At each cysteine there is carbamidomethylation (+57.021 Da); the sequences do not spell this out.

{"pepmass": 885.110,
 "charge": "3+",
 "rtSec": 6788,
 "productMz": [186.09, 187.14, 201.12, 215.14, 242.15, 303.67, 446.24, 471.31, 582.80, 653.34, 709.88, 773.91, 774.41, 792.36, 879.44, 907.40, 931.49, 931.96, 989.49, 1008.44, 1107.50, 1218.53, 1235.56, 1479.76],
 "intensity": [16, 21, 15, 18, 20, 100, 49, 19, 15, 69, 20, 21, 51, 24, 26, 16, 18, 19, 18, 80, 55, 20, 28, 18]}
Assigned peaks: 201.12 -> internal VT | 242.15 -> internal IQ | 653.34 -> b11 2+ | 709.88 -> b12 2+ | 773.91 -> b13 2+ | 792.36 -> y7 | 879.44 -> p-NH3 3+ | 907.40 -> y8 | 931.49 -> b16 2+ | 1008.44 -> y9 | 1107.50 -> y10 | 1235.56 -> y11
Possible peptides:
  SRRGELVSCFLIQVTDDMNSIGR (confidence 0.90)
Modifications: only the fixed ones; Chemical formula: C110H185N35O37S2; Bonds covered: 6 of 22; Protein match: Ribonucleoside-diphosphate reductase (nrdE, A0AAX1K5T3); Location: 164-186; Measured neutral mass: 2652.308 Da; Order not shown by the fragments: S1-L11, D17-R23

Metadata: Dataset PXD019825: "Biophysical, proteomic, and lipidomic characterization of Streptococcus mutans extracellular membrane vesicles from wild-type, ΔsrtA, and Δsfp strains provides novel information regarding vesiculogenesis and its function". This one is from Streptococcus mutans serotype C. Conditions of this sample: material: cytoplasmic membrane; medium: Terleckyj defined medium; genotype: wild type. Proteolysis: trypsin. Acquired on Q Exactive HF.